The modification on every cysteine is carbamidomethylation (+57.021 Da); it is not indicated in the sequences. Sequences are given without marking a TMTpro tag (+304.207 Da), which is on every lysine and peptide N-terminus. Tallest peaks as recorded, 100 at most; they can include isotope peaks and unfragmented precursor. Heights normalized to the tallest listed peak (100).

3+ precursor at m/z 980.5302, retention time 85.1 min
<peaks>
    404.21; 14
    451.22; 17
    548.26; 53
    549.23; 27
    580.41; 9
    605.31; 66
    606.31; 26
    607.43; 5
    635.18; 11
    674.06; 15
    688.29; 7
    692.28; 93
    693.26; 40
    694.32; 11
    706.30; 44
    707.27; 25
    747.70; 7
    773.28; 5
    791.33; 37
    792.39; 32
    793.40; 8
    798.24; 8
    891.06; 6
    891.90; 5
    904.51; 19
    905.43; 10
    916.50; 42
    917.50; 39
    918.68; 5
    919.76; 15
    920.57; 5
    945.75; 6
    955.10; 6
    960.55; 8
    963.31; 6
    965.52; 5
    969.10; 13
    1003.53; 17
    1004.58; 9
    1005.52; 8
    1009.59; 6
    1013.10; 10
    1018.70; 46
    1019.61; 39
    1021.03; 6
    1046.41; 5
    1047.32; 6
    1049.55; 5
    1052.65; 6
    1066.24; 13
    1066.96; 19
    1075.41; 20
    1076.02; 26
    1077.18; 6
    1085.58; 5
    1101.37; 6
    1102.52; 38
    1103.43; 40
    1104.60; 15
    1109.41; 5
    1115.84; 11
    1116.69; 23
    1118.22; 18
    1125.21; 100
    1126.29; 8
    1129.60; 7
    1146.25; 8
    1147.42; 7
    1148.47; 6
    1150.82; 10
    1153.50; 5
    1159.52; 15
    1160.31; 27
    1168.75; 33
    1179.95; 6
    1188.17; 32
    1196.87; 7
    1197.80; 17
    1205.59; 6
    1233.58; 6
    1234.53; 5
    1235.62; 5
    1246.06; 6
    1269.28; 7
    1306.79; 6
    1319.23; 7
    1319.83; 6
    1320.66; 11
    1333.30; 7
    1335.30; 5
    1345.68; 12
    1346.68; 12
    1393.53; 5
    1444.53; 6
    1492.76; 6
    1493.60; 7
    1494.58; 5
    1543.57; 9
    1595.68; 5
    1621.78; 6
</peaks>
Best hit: VSGSAPISVGWFQDGNEIVSGPK - 99%
Formula: C120[13C]14H209N29[15N]4O40
Error: +0.1 ppm
Bonds covered: 14 of 22
Organism: Homo sapiens
Order not shown by the fragments: S2-S4, P6-I7, Q13-E17, G21-P22
Peak identities: 404.21 = b1 | 451.22 = y1 | 548.26 = y2 or b3 | 580.41 = b10 2+ | 605.31 = y3 | 606.31 = y3 13C | 635.18 = b4 | 688.29 = b5-H2O | 692.28 = y4 | 693.26 = y4 13C | 706.30 = b5 | 707.27 = b5 13C | 791.33 = y5 | 891.06 = y13 2+ | 904.51 = y6 | 905.43 = y6 13C | 916.50 = b7 | 919.76 = y14 2+ | 969.10 = y15 2+ | 1003.53 = b8 | 1004.58 = b8 13C | 1018.70 = b17 2+ | 1066.24 = b18-H2O 2+ | 1075.41 = b18 2+ | 1102.52 = b9 | 1129.60 = y8-H2O | 1159.52 = b10 | 1345.68 = b11 | 1492.76 = b12 | 1493.60 = b12 13C

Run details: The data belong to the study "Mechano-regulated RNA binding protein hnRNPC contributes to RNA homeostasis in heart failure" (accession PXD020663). The sample analysed here came from Homo sapiens. Protein digestion was performed with trypsin. Precursors were fragmented using CID; instrument: Orbitrap Fusion Lumos. Fragment m/z values are accurate only to about 0.5.